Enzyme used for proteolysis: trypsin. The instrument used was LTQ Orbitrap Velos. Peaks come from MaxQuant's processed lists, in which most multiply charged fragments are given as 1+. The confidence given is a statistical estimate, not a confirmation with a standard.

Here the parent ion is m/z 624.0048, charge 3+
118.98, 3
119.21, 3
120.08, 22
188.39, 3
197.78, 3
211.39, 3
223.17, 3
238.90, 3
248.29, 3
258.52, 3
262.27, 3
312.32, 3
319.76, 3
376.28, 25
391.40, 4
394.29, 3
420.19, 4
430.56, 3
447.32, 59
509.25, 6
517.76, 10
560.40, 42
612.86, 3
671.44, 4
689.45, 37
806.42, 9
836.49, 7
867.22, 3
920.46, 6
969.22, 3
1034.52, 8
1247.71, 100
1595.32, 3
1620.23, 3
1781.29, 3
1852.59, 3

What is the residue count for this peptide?
The peptide has 15 residues.

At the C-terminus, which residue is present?
Lysine, symbol K.

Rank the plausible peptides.
TPHLAGTQNNFELAK[TMT6plex] [0.99]

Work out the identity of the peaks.
376.28,y_1
447.32,y_2
560.40,y_3
689.45,y_4
806.42,b_8
920.46,b_9
1034.52,b_10
517.76,b_10 2+
509.25,b_10-NH3 2+
120.08,immonium F

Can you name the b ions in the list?
b8, b9 and b10.

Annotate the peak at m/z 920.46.
The signal at m/z 920.46 is annotated b_9: the first 9 residues (TPHLAGTQN), charge 1+.

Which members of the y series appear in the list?
y1, y2, y3 and y4.